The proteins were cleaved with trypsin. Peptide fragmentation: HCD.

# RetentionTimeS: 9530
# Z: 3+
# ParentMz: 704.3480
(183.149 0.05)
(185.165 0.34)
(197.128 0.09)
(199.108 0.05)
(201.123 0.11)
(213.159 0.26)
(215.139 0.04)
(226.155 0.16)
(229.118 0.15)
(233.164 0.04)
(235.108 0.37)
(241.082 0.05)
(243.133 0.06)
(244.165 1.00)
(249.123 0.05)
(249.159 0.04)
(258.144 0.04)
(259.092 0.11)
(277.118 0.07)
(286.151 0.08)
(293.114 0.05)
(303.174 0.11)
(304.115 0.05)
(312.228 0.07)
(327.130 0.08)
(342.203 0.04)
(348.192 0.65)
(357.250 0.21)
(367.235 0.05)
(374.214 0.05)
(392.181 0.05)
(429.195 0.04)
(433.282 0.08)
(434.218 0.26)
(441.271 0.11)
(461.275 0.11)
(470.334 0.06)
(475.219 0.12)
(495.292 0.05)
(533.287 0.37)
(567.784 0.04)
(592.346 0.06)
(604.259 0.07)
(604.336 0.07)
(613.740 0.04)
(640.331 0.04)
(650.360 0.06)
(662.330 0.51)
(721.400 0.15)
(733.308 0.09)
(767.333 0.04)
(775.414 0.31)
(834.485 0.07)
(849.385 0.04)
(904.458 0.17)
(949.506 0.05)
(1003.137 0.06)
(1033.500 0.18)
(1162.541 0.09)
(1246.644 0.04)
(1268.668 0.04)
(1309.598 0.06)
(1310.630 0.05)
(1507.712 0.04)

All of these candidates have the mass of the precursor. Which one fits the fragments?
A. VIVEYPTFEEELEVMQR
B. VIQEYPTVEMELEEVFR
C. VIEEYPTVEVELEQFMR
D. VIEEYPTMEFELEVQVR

Chosen: A (VIVEYPTFEEELEVMQR). b and y ions matched to peaks: 13 for A, 1 for B, 3 for C and 3 for D.

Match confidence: confident
Peak assignments:
434.22 y3+
533.29 y4+
662.33 y5+
775.41 y6+
904.46 y7+
1033.50 y8+
1162.54 y9+
1507.71 y12+
213.16 b2+
312.23 b3+
441.27 b4+
604.34 b5+
949.51 b8+
286.15 y2-NH3+
185.17 a2+
342.20 int. IVE
392.18 int. VEY
475.22 int. PTFE
604.26 int. PTFEE
733.31 int. PTFEEE